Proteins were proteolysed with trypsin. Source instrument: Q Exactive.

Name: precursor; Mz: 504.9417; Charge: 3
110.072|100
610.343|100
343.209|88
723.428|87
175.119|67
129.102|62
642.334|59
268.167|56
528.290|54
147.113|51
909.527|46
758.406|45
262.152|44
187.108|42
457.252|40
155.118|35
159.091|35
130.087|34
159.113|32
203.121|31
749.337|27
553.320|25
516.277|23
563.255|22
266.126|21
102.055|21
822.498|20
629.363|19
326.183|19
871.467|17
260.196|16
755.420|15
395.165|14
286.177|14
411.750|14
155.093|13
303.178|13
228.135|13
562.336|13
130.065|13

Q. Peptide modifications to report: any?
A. None to report.

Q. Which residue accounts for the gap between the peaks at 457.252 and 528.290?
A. They sit 71.038 apart, and that matches alanine (A) (residue mass 71.037).

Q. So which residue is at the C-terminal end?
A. R, arginine.

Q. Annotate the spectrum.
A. 175.119: y1 +R, 343.209: y3 +PA, 457.252: y4 +N, 528.290: y5 +A, 642.334: y6 +N, 755.420: y7 +L, 516.277: b5, 629.363: b6 +L, 758.406: b7 +E, 326.183: b3-H2O, 268.167: int(TAL-H2O), 286.177: int(TAL), 102.055: Imm-E

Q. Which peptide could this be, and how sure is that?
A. KTNTALELNANPAR
Chance of being right: 0.99

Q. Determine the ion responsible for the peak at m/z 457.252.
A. The ion y4 gives the peak at m/z 457.252; it corresponds to the last 4 residues (NPAR), charge 1+.

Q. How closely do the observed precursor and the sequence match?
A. The deviation from the calculated m/z of 504.9425 is -1.5 ppm.

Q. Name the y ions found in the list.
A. y1, y3, y4, y5, y6 and y7.

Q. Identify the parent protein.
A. DNA polymerase/3'-5' exonuclease PolX (polX, P94544), residues 490 to 503.